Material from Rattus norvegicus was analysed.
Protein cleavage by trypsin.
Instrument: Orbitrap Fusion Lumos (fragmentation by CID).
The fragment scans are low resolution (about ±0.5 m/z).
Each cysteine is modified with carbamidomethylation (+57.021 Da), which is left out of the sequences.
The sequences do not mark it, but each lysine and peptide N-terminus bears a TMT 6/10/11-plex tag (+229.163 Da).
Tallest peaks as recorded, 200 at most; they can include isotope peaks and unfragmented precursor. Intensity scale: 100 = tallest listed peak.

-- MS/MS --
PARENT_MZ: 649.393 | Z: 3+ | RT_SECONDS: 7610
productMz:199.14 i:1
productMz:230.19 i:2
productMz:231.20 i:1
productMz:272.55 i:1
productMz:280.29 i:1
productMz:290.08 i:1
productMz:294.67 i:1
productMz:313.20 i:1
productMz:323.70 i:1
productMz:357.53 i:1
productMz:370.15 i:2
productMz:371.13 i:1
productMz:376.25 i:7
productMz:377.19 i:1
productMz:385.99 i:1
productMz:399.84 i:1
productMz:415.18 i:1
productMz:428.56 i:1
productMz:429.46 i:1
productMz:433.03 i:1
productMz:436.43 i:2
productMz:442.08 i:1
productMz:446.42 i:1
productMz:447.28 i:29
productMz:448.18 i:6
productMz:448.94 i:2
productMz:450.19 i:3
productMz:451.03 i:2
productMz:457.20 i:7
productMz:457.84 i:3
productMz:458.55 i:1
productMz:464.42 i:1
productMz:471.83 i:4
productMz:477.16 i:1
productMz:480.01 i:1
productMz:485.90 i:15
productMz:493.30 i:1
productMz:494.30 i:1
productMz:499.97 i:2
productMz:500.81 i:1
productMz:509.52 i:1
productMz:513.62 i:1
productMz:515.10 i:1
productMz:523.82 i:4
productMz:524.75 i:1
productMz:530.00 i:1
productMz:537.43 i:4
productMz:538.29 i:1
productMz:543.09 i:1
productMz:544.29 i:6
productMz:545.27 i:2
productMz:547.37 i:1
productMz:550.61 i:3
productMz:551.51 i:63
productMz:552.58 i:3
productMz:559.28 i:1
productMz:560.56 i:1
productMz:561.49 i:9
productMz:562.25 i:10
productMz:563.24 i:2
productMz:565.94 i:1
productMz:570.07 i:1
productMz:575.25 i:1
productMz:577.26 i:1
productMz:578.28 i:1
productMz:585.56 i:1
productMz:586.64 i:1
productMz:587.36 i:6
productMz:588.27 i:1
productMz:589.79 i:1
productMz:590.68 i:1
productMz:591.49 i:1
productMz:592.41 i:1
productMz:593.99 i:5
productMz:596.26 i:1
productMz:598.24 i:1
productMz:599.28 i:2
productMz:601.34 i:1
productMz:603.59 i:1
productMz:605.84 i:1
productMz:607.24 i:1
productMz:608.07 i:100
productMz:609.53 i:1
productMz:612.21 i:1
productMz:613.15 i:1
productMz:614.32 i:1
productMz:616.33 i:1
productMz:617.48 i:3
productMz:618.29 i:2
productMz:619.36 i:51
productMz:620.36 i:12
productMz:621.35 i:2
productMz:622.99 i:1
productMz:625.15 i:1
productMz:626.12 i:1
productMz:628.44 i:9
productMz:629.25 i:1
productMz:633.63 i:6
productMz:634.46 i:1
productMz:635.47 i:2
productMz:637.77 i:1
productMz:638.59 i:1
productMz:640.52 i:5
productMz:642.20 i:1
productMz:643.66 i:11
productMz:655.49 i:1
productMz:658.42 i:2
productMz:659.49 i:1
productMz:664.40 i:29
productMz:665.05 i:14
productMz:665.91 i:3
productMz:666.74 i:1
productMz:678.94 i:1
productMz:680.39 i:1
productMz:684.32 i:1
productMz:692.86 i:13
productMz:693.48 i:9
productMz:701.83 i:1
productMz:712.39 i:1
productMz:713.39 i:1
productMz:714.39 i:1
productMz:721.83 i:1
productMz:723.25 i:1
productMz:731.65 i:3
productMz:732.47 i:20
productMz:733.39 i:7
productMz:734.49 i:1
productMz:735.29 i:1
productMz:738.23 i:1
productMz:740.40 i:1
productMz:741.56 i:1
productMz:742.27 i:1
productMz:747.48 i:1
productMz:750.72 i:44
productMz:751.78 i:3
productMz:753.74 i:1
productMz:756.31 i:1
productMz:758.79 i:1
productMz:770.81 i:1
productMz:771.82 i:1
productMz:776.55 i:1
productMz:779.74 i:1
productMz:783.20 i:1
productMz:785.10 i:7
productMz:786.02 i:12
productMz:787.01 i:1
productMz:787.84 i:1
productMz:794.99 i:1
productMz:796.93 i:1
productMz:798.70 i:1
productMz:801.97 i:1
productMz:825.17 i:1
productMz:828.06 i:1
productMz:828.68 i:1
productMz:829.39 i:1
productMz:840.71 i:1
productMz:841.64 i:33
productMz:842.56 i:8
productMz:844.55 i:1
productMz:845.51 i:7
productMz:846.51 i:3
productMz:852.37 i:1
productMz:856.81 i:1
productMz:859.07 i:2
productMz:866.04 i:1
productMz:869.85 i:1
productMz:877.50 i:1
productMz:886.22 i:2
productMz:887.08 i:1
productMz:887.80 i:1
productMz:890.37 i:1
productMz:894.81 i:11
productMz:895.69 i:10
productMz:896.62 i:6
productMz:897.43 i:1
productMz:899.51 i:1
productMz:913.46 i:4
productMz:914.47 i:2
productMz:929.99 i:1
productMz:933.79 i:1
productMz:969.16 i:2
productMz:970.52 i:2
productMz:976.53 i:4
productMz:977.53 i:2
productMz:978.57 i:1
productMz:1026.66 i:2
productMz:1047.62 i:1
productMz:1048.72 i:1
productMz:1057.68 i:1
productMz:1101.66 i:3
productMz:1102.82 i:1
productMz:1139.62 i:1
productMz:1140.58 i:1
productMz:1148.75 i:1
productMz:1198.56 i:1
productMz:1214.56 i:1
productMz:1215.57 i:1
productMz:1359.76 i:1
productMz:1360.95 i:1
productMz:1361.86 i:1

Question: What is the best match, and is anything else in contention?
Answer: KPNTAMLLGDAK - 0.99

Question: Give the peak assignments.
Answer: {"376.25": "y1", "377.19": "y1+i", "447.28": "y2", "448.18": "y2+i", "450.19": "b4^2", "485.90": "b5^2", "544.29": "y3-H2O", "551.51": "b6^2", "562.25": "y3", "563.24": "y3+i", "587.36": "b1", "588.27": "b1+i", "608.07": "b7^2", "619.36": "y4", "620.36": "y4+i", "643.66": "prec-H2O^3", "664.40": "b8^2", "692.86": "b9^2", "732.47": "y5", "733.39": "y5+i", "750.72": "b10^2", "786.02": "b11^2", "845.51": "y6", "846.51": "y6+i", "970.52": "b5", "976.53": "y7", "977.53": "y7+i", "1101.66": "b6", "1102.82": "b6+i"}